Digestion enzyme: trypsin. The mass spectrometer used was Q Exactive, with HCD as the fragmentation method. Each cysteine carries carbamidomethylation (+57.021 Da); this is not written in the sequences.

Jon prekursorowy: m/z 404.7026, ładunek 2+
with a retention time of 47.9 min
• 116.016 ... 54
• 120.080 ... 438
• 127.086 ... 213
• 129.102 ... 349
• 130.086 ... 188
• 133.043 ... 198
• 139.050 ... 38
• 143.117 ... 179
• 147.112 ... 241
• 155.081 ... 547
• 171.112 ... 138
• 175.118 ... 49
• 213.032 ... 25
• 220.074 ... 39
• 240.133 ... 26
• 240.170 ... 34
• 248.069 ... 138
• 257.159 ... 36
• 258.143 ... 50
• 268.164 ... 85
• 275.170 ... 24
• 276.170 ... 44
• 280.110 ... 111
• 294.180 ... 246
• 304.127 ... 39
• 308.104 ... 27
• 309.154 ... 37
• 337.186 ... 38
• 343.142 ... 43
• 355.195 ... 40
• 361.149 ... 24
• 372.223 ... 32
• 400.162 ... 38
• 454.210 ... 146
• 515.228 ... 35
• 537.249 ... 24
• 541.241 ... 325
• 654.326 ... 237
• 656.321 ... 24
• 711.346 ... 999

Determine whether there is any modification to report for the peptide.
No modification to report.

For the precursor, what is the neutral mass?
It is 807.391 Da, since (m/z − 1.00728) × 2 gives that value.

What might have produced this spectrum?
1. PGLSCFK 0.99

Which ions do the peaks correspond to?
y1	147.11
y2	294.18
y3	454.21
y4	541.24
y5	654.33
y6	711.35
b2	155.08
b3	268.16
b4	355.20
b5	515.23
y1-H2O	129.10
y1-NH3	130.09
y2-H2O	276.17
b4-H2O	337.19
a2	127.09
a3	240.17
internal GL-CO	143.12
internal GL	171.11
internal SC-CO	220.07
internal GLS-H2O	240.13
internal SC	248.07
internal GLS	258.14
internal CF-CO	280.11
internal CF	308.10
imm. F	120.08
imm. C(cam)	133.04

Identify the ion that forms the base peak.
At m/z 711.346: y6, corresponding to the last 6 residues (GLSCFK), charge 1+.

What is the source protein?
Histone acetyltransferase KAT2A (KAT2A, Q92830), residues 691 to 697; the same sequence is also encoded elsewhere (other genes: 1).

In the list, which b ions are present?
b2, b3, b4 and b5.

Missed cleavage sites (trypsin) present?
None.